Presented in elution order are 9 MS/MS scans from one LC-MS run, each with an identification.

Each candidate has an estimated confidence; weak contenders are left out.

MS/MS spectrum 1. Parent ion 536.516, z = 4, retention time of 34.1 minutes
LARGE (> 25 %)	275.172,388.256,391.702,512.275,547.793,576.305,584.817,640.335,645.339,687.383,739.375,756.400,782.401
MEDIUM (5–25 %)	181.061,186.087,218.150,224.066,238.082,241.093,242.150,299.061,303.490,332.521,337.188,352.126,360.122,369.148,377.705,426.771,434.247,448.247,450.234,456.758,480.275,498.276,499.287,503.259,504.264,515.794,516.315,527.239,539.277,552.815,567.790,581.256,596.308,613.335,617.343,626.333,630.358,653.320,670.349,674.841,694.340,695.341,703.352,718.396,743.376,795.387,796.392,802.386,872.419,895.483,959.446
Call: M[+15.9949]REIVHLQAGQC[+58.0055]GNQIGSK - 0.90
Protein match: Tubulin beta chain (betaTub97EF, Q9VAX7)
Protein's organism: Drosophila melanogaster
Identified fragments: 391.702 is b6^2+, 448.247 is b7^2+, 512.275 is b8^2+, 539.277 is b9-17^2+, 547.793 is b9^2+, 567.790 is b10-17^2+, 576.305 is b10^2+, 617.343 is a5, 640.335 is b11^2+, 645.339 is b5, 718.396 is b6-64, 782.401 is b6, 895.483 is b7

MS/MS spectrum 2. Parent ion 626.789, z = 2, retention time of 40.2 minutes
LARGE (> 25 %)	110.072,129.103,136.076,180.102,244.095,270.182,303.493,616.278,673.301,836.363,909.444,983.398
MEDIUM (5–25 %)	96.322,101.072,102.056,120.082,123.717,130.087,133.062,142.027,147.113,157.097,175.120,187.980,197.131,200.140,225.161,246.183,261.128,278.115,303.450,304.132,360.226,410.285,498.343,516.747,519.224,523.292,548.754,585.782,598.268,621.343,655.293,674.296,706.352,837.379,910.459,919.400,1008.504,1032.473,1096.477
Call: GVLM[+15.9949]YGPPGC[+58.0055]GK - 0.90
Identified fragments: 129.103 is a2, 130.087 is y1-17, 136.076 is immonium Y, 147.113 is y1, 157.097 is b2, 261.128 is internal LM[+15.9949], 270.182 is b3, 519.224 is y5, 616.278 is y6, 673.301 is y7, 836.363 is y8, 919.400 is y9-64, 983.398 is y9, 1096.477 is y10

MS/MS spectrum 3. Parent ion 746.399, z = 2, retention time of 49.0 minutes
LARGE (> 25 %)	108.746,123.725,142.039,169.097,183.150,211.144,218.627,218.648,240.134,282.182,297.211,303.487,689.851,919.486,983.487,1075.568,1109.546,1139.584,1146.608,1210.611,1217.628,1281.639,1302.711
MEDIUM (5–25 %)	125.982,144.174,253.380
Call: LPAAGVGDM(ox)FVATVK - 0.90
Elemental formula: C67H110N16O20S
Calculated monoisotopic mass: 1490.7803 Da
Protein match: Large ribosomal subunit protein uL14 (RpL23, P48159)
Protein's organism: Drosophila melanogaster
Order taken from the database: G5-V6, G7-K15
Identified fragments: 183.150 is a2, 211.144 is b2, 240.134 is internal PAA, 282.182 is b3, 689.851 is y14^2+, 919.486 is y9-64, 983.487 is y9, 1139.584 is y11, 1146.608 is y12-64, 1210.611 is y12, 1281.639 is y13

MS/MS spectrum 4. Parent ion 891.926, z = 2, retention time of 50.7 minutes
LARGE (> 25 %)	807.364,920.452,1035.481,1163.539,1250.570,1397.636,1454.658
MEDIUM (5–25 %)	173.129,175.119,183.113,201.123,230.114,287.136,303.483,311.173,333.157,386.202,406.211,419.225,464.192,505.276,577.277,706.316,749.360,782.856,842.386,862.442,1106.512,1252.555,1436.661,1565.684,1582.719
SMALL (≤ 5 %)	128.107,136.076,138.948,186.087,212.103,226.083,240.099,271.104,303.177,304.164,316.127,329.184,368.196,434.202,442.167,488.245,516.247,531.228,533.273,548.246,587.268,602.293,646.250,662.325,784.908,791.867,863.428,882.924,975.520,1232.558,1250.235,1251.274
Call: VTQGFSGADLTEIC[+58.0055]QR - 0.90
Identified fragments: 173.129 is a2, 175.119 is y1, 183.113 is b2-18, 186.087 is internal QG, 201.123 is b2, 212.103 is internal TQ-18, 230.114 is internal TQ, 287.136 is internal TQG, 303.177 is y2, 311.173 is b3-18, 329.184 is b3, 333.157 is internal QGF, 368.196 is b4-18, 386.202 is b4, 434.202 is internal TQGF, 464.192 is y3, 505.276 is a5, 516.247 is b5-17, 533.273 is b5, 577.277 is y4, 602.293 is b6-18, 706.316 is y5, 782.856 is y14-18^2+, 791.867 is y14^2+, 807.364 is y6, 842.386 is y15^2+, 882.924 is prec-18^2+, 920.452 is y7, 1035.481 is y8, 1106.512 is y9, 1163.539 is y10, 1232.558 is y11-18, 1250.570 is y11, 1397.636 is y12, 1436.661 is y13-18, 1454.658 is y13, 1565.684 is y14-17, 1582.719 is y14

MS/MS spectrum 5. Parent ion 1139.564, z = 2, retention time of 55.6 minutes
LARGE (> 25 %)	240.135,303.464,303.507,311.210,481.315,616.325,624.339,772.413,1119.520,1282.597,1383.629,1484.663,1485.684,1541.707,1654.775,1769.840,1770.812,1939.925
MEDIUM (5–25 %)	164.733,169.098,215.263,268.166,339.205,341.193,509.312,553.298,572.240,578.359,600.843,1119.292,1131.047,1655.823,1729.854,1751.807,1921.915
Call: APAVGIDLGTTYSC[+58.0055]VGVFQHGK - 0.90
Protein match: Heat shock 70 kDa protein cognate 4 (Hsc70-4, P11147)
Protein's organism: Drosophila melanogaster
Identified fragments: 169.098 is b2, 240.135 is b3, 268.166 is internal PAV, 311.210 is a4, 339.205 is b4, 341.193 is y3, 481.315 is a6, 509.312 is b6, 553.298 is internal PAVGID, 616.325 is y5, 624.339 is b7, 772.413 is y7, 1119.520 is y10, 1131.047 is prec-17^2+, 1282.597 is y11, 1383.629 is y12, 1484.663 is y13, 1541.707 is y14, 1654.775 is y15, 1751.807 is y16-18, 1769.840 is y16, 1921.915 is y18-18, 1939.925 is y18

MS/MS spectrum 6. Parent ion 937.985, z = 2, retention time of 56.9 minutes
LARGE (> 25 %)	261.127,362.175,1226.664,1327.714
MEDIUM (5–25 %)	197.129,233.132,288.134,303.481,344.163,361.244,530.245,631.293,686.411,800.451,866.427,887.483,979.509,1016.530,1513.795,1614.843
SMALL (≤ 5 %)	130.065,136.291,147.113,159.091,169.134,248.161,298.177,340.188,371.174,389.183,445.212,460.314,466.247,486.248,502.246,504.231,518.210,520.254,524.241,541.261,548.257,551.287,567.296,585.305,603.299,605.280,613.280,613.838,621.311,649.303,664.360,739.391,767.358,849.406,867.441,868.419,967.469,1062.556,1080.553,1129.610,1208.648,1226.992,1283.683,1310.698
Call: M(ox)LTWTPLESNPEVLTK - 0.99
Elemental formula: C84H135N19O27S
Calculated monoisotopic mass: 1873.9496 Da
Protein match: Ubiquitin carboxyl-terminal hydrolase (Uch, P35122)
Protein's organism: Drosophila melanogaster
Order taken from the database: M1-L2, P11-E12
Identified fragments: 147.113 is y1, 159.091 is immonium W, 197.129 is b2-64, 233.132 is a2, 248.161 is y2, 261.127 is b2, 288.134 is internal TW, 298.177 is b3-64, 340.188 is internal PLE, 344.163 is b3-18, 361.244 is y3, 362.175 is b3, 371.174 is internal TWT-18, 389.183 is internal TWT, 460.314 is y4, 530.245 is b4-18, 541.261 is internal PLESN, 548.257 is b4, 585.305 is b5-64, 613.838 is y11^2+, 621.311 is a5, 631.293 is b5-18, 649.303 is b5, 664.360 is y12^2+, 686.411 is y6, 800.451 is y7, 887.483 is y8, 1016.530 is y9, 1129.610 is y10, 1208.648 is y11-18, 1226.664 is y11, 1310.698 is y12-17, 1327.714 is y12, 1513.795 is y13, 1614.843 is y14

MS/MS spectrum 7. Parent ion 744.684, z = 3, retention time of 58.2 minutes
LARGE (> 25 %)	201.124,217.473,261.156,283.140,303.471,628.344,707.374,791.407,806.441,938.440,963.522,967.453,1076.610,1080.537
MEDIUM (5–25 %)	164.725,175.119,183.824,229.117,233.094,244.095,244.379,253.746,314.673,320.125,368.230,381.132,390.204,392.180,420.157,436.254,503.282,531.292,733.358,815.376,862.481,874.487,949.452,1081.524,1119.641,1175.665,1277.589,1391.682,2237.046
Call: SSYPGQITGNM[+15.9949]IC[+58.0055]VGFLEGGK - 0.90
Protein match: Trypsin (P00761)
Protein's organism: Sus scrofa
Identified fragments: 244.095 is internal EGG, 261.156 is y3, 283.140 is internal PGQ, 320.125 is b3-18, 390.204 is y4, 420.157 is internal TGNM[+15.9949], 503.282 is y5, 707.374 is y7, 733.358 is b7, 806.441 is y8, 949.452 is y9-18, 967.453 is y9, 1080.537 is y10

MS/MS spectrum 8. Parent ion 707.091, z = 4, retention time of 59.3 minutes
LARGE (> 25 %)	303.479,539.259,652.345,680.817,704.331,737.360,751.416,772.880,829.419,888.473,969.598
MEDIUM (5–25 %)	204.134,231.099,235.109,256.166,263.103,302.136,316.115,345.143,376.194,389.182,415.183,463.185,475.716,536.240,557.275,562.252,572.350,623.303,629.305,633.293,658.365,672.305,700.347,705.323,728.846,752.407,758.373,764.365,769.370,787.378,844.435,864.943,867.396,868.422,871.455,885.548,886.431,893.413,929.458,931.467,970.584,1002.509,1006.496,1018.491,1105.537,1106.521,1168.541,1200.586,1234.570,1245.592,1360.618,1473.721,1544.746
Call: FDEAVAAYTEAIALDDQNHVLYSNR - 0.99
Elemental formula: C124H185N33O43
Calculated monoisotopic mass: 2824.3304 Da
Protein match: Stress-induced-phosphoprotein 1 (Stip1, Q9VPN5)
Protein's organism: Drosophila melanogaster
Order taken from the database: F1-D2, E3-A4, D16-Q17, S23-R25
Identified fragments: 231.099 is internal TE, 235.109 is a2, 256.166 is internal AIA, 263.103 is b2, 302.136 is internal TEA, 316.115 is internal DEA, 376.194 is y3, 415.183 is internal DEAV, 463.185 is b4, 539.259 is y4, 557.275 is y9-17^2+, 562.252 is b5, 623.303 is y10^2+, 633.293 is b6, 652.345 is y5, 672.305 is y11-17^2+, 680.817 is y11^2+, 704.331 is b7, 728.846 is y12-17^2+, 737.360 is y12^2+, 751.416 is y6, 764.365 is y13-17^2+, 772.880 is y13^2+, 829.419 is y14^2+, 864.943 is y15^2+, 867.396 is b8, 871.455 is y7-17, 888.473 is y7, 929.458 is y16^2+, 1002.509 is y8, 1245.592 is y10, 1360.618 is y11, 1473.721 is y12, 1544.746 is y13
Probable co-eluting peptide: HTFSGVASVESSSGEAFHVGK (3+), giving 204.134 is y2, 629.305 is b6, 658.365 is y6, 700.347 is b7, 787.378 is b8, 844.435 is y8, 931.467 is y9, 1105.537 is y11, 1234.570 is y12

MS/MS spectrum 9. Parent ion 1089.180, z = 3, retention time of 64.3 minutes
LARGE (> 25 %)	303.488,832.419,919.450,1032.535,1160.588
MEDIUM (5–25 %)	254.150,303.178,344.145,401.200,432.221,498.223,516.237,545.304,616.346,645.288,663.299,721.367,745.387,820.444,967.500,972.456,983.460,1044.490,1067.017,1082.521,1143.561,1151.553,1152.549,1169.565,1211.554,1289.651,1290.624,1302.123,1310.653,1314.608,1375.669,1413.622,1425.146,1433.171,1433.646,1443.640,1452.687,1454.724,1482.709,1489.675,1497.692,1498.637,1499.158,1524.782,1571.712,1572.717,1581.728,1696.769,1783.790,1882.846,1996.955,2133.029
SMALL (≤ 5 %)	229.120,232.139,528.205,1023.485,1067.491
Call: ATVEDFPLC[+58.0055]VHLVSDEYEQLSSEALEAGR - 0.90
Protein match: Large ribosomal subunit protein uL16 (RpL10, O61231)
Protein's organism: Drosophila melanogaster
Identified fragments: 229.120 is internal VE, 232.139 is y2, 254.150 is b3-18, 303.178 is y3, 344.145 is internal VED, 401.200 is b4, 432.221 is y4, 498.223 is b5-18, 516.237 is b5, 545.304 is y5, 616.346 is y6, 645.288 is b6-18, 663.299 is b6, 721.367 is internal PLC[+58.0055]VHL, 745.387 is y7, 832.419 is y8, 919.450 is y9, 1032.535 is y10, 1067.017 is y19^2+, 1143.561 is y11-17, 1160.588 is y11, 1289.651 is y12, 1302.123 is y23^2+, 1375.669 is y24^2+, 1433.171 is y25^2+, 1452.687 is y13, 1482.709 is b13, 1497.692 is y26^2+, 1581.728 is y14, 1696.769 is y15, 1783.790 is y16, 1882.846 is y17, 2133.029 is y19

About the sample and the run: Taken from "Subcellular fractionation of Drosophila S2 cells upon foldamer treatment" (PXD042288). The sample analysed here came from Drosophila melanogaster. Sample details: material: cultured cells; medium: Schneider's Drosophila medium; time: 48 h. Protease used: trypsin. Fragmentation: HCD; instrument: Q Exactive HF.